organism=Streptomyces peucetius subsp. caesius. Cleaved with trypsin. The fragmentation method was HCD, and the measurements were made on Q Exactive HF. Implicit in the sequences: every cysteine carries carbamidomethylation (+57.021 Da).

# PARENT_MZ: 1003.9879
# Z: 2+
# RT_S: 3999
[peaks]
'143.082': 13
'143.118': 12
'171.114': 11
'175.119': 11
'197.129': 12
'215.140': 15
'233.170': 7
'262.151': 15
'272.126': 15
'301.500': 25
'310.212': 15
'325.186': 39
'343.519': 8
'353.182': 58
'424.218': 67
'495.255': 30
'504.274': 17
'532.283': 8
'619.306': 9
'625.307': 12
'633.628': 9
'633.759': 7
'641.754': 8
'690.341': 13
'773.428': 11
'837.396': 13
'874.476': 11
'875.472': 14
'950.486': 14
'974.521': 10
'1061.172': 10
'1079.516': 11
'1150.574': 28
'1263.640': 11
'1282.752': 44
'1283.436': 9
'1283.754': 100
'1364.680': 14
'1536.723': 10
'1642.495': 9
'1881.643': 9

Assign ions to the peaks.
143.118 -> a2 | 171.114 -> b2 | 175.119 -> y1 | 262.151 -> y2 | 504.274 -> y4 | 619.306 -> y5 | 690.341 -> y6 | 837.396 -> y7 | 950.486 -> y8 | 1079.516 -> y9 | 1150.574 -> y10 | 1263.640 -> y11 | 1364.680 -> y12 | 1536.723 -> y14

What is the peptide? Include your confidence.
#1 AVEGNGDTLAELFADLESR, very strong, 99%

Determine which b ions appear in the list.
b2.